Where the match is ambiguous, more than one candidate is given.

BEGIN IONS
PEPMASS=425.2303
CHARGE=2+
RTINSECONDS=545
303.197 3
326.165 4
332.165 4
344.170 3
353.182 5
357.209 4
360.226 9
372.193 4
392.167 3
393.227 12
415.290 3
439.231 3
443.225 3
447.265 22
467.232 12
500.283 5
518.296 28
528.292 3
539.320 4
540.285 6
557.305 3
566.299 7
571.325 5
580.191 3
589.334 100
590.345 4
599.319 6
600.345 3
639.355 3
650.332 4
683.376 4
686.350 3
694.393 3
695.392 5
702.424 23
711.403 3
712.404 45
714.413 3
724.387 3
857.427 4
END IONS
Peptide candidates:
  M[Oxidation]LAASGGVK, probability 99%
Modifications: oxidation on M1
Bonds covered: 4 of 8
Protein: Serine/threonine-protein kinase TBK1 (Tbk1, Q9WUN2)
Residues: 662-670
Peaks accounted for:
- 360.226: y4
- 518.296: y6
- 589.334: y7
- 702.424: y8
- 332.165: b3
- 500.283: y6-H2O
- 571.325: y7-H2O

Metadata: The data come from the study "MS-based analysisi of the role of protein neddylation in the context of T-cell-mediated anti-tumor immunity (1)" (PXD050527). The sample comes from Mus musculus. Recorded for this sample: extract: SDS-PAGE lane, in-gel tryptic digest. Digest: trypsin. MS instrument: timsTOF Pro.